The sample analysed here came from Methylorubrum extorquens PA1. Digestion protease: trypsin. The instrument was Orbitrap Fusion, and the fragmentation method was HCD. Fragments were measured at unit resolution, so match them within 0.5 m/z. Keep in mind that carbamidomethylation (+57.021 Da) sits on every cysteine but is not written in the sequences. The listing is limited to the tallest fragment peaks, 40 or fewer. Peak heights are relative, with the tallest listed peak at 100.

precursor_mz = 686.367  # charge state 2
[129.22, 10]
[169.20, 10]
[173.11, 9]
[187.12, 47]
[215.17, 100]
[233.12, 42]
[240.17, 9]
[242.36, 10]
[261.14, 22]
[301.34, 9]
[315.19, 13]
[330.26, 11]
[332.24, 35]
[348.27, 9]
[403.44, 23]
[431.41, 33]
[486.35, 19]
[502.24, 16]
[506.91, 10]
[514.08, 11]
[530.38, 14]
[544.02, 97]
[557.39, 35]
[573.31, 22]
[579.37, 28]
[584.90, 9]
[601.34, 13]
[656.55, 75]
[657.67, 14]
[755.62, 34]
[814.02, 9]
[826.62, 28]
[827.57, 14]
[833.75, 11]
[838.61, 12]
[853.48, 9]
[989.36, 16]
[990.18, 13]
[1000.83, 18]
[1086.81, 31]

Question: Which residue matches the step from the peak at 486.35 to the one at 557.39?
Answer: Here the gap is 71.04, a match for alanine (A) with its residue mass of 71.04.

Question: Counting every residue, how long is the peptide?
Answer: Peptide length = 14 residues.

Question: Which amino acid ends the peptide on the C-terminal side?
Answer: The residue is lysine (K).

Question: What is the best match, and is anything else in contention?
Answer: DVAPYAVVAGNPAK
Confidence: 99%

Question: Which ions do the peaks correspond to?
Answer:
215.17  b2
544.02  y11^2
656.55  y7
187.12  a2
557.39  y6
755.62  y8
1086.81  y11
579.37  y12^2
826.62  y9
486.35  y5
827.57  y9 M+1
657.67  y7 M+1
315.19  y3
129.22  y1-18

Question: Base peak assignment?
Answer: m/z 215.17 is due to b2, that is, the first 2 residues (DV), charge 1+.

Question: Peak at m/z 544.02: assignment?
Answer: m/z 544.02 is assigned as y11^2, that is, the last 11 residues (PYAVVAGNPAK), charge 2+.

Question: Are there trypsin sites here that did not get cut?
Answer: The peptide contains none.

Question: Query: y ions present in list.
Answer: y3, y5, y6, y7, y8, y9, y11 and y12.